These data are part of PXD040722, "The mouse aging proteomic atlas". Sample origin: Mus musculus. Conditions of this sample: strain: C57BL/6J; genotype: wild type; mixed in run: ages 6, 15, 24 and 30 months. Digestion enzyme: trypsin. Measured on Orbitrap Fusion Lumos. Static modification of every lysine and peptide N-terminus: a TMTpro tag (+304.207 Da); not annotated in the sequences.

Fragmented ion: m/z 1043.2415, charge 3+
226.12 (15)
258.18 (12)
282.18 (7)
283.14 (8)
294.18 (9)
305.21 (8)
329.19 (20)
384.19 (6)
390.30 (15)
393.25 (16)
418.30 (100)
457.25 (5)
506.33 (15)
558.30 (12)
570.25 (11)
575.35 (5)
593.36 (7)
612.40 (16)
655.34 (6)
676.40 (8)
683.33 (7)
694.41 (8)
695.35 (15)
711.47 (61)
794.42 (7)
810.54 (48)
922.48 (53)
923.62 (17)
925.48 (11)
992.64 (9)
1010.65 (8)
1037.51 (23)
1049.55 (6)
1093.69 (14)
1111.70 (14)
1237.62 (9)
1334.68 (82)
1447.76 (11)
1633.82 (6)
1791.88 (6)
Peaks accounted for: internal PQ at 226.12, internal PQG at 283.14, internal PPV at 294.18, whole tag at 305.21, y3 at 329.19, internal TPQG at 384.19, a1 at 390.30, internal PPVV at 393.25, b1 at 418.30, y4 at 457.25, internal PPVVL at 506.33, y5 at 558.30, internal PQGTGE at 570.25, internal PPVVLS at 593.36, b3 at 612.40, y6 at 695.35, b4 at 711.47, y7 at 794.42, b5 at 810.54, y9 at 922.48, b6 at 923.62, b7-H2O at 992.64, b7 at 1010.65, y10 at 1037.51, b8-H2O at 1093.69, b8 at 1111.70, y12 at 1237.62, y13 at 1334.68, y14 at 1447.76, y16 at 1633.82, y18 at 1791.88
Matches:
1) LPPVVLSTPQGTGELPSIDGAVHTQPGR: very strong
Molecular formula: C132[13C]7H228N36[15N]2O43 | Calculated mass: 3126.6998 Da | Share of listed intensity explained: 90% | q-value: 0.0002 | Observed mass: 3126.703 Da